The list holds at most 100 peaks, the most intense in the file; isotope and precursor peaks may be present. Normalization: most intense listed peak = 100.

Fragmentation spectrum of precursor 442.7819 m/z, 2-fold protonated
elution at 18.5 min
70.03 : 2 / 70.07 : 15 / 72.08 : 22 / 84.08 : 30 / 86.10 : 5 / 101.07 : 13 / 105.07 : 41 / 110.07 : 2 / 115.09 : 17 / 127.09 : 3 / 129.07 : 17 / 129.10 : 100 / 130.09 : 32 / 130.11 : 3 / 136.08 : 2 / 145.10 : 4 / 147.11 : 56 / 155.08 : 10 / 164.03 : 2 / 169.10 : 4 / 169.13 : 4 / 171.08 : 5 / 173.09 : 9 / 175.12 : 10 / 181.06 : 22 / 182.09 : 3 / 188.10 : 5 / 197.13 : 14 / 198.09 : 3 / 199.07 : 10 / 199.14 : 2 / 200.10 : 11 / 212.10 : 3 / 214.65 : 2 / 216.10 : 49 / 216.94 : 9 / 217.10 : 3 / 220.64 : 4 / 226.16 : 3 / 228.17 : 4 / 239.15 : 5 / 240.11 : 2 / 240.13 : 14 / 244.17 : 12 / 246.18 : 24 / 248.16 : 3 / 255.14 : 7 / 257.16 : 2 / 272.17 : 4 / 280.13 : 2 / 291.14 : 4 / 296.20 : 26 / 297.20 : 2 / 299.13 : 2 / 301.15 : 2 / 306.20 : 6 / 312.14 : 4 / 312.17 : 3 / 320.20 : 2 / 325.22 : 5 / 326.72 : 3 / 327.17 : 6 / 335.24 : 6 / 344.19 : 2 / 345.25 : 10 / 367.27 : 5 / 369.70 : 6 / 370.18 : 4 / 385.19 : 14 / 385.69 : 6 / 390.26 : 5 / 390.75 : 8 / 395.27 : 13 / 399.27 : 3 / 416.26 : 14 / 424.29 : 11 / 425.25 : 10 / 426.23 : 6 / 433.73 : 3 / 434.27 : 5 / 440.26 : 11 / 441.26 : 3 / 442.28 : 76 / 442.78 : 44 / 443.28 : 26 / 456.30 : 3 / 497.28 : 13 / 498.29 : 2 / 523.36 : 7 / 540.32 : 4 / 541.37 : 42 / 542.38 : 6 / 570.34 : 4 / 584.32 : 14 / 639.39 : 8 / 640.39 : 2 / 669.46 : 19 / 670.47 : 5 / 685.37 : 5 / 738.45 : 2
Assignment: SQKPVVVK [confident, 99%]
Formula: C40H73N11O11
Monoisotopic mass: 883.5491 Da
Precursor error: +0.2 ppm
Intensity explained: 53%
Protein match: Large ribosomal subunit protein eL28 (Rpl28, P41105)
Measured neutral mass: 883.549 Da
Order not fixed by the main ion series: P4-V5
Identified fragments: 129.10 = y1-H2O; 147.11 = y1; 216.10 = b2; 442.78 = prec^2; 541.37 = y5; 130.09 = y1-NH3; 84.08 = K-NH3 immonium; 296.20 = internal PVV; 246.18 = y2; 72.08 = V immonium; 669.46 = y6; 70.07 = P immonium; 395.27 = internal PVVV; 101.07 = Q immonium; 424.29 = internal KPVV; 199.07 = b2-NH3; 345.25 = y3; 639.39 = b6; 390.75 = y7-NH3^2; 327.17 = b3-NH3; 335.24 = y6^2; 325.22 = internal KPV; 434.27 = prec-NH3^2; 670.47 = y6+i; 188.10 = a2; 228.17 = y2-H2O; 540.32 = b5; 326.72 = y6-NH3^2; 399.27 = y7^2; 217.10 = b2+i; 130.11 = y1-H2O+i; 198.09 = b2-H2O; 320.20 = b6^2; 738.45 = b7; 344.19 = b3; 297.20 = internal PVV+i; 640.39 = b6+i
Further peaks fit a co-eluting peptide: GAATSGPAPR, 2+, precursor 442.73. Ions: 129.07 = b2; 175.12 = y1; 200.10 = b3; 272.17 = y2; 301.15 = b4; 440.26 = y4; 497.28 = y5; 584.32 = y6; 685.37 = y7

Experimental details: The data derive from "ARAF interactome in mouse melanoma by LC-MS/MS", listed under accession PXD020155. organism=Mus musculus. Sample details: strain: NRAS-mutated mouse melanoma cells; material: cultured melanoma cells; medium: HAM F-12 with 10% fetal bovine serum; extract: anti-ARAF immunoprecipitation, on-bead tryptic digest. The peptides result from digestion with trypsin. Acquisition: HCD on Q Exactive HF-X.